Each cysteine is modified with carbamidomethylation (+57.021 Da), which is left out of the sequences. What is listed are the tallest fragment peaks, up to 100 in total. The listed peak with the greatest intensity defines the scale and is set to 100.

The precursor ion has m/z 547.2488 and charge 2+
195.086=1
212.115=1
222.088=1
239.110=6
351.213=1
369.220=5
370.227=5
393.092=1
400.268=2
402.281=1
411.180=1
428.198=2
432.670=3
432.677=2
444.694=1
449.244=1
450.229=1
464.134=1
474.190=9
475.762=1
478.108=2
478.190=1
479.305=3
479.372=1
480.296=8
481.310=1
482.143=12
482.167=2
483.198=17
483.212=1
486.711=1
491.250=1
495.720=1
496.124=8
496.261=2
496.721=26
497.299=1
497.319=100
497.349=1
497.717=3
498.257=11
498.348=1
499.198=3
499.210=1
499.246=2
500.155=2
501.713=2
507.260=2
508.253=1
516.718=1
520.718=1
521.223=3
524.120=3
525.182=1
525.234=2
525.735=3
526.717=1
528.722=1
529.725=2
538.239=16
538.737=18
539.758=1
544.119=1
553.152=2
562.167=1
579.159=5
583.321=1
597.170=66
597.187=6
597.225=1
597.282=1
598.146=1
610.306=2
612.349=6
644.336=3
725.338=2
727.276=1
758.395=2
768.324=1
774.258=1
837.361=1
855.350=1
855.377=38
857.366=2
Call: THY(ph)DPPRK
Conf.: secure
Calculated monoisotopic mass: 1092.4754 Da; Precursor error: +7.0 ppm; Explained intensity: 73%; Bond coverage: 6 of 7; Measured neutral mass: 1092.483 Da; Stretches of unproven order: P6-R7
Assignments: 239.110 [b2], 351.213 [internal-PPR], 400.268 [y3], 428.198 [y6++], 464.134 [b3-H2O], 474.190 [b7++], 479.305 [y4-H2O], 480.296 [y4-NH3], 482.143 [b3], 496.124 [internal-HY(ph)D], 496.721 [y7++], 497.319 [y4], 498.257 [prec-H3PO4++], 538.239 [prec-H2O++], 538.737 [prec-NH3++], 579.159 [b4-H2O], 597.170 [b4], 612.349 [y5], 837.361 [y6-H2O], 855.377 [y6]

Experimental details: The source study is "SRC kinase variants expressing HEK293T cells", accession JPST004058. The sample is from Homo sapiens. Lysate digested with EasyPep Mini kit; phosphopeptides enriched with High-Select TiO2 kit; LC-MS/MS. Conditions of this sample: strain: HEK293T; material: cell lysate; extract: TiO2 phosphopeptide enrichment. enzyme=trypsin.